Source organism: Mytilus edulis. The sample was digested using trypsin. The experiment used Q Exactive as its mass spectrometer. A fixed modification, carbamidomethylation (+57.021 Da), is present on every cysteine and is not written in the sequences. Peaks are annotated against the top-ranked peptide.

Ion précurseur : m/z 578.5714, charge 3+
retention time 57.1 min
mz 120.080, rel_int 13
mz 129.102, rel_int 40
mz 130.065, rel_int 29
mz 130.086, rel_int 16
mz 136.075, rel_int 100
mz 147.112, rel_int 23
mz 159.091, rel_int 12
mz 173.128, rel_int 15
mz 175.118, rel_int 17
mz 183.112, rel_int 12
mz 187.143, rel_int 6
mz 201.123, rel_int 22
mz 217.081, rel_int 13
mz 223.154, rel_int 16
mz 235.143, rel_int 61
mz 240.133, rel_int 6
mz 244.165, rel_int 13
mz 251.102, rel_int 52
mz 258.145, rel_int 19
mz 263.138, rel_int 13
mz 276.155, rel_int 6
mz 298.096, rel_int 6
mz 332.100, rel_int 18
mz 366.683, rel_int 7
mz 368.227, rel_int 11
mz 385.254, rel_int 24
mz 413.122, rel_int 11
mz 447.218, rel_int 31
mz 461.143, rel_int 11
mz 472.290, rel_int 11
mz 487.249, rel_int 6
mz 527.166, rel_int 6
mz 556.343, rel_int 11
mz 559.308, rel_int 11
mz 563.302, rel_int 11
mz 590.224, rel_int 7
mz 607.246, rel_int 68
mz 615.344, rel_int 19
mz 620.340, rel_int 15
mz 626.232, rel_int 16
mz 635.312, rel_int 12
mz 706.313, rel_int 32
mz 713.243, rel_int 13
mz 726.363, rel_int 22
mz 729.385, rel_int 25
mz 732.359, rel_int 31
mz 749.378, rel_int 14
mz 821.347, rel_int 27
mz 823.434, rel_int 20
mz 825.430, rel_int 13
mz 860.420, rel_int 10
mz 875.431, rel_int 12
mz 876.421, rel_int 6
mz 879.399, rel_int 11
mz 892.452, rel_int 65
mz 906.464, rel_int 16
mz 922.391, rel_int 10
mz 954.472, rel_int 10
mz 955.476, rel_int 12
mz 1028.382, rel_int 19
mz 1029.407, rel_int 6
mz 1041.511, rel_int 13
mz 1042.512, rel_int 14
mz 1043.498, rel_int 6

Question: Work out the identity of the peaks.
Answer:
- 147.11: y1 +K
- 276.16: y2 +E
- 447.22: y4 +GN
- 607.25: y5 +C
- 706.31: y6 +V
- 821.35: y7 +D
- 922.39: y8 +T
- 626.23: b5
- 1028.38: b8 +WTD
- 129.10: y1-H2O
- 130.09: y1-NH3
- 258.15: y2-H2O
- 590.22: y5-NH3
- 332.10: internal CGN
- 413.12: internal CHD
- 461.14: internal CGNE
- 527.17: internal NCHD
- 159.09: imm W

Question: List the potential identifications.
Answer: VNCHDWTDVCGNEK
Posterior probability: 99%

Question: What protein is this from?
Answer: Thioredoxin domain-containing protein (MEDL_39395, A0A8S3T5W7), residues 440 to 453.

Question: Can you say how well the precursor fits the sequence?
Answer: Theoretical m/z 578.5717; mass error -0.6 ppm.

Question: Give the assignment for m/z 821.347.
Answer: m/z 821.347 is labelled y7, which refers to the last 7 residues (DVCGNEK), charge 1+.

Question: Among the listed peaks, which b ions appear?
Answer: b5 and b8.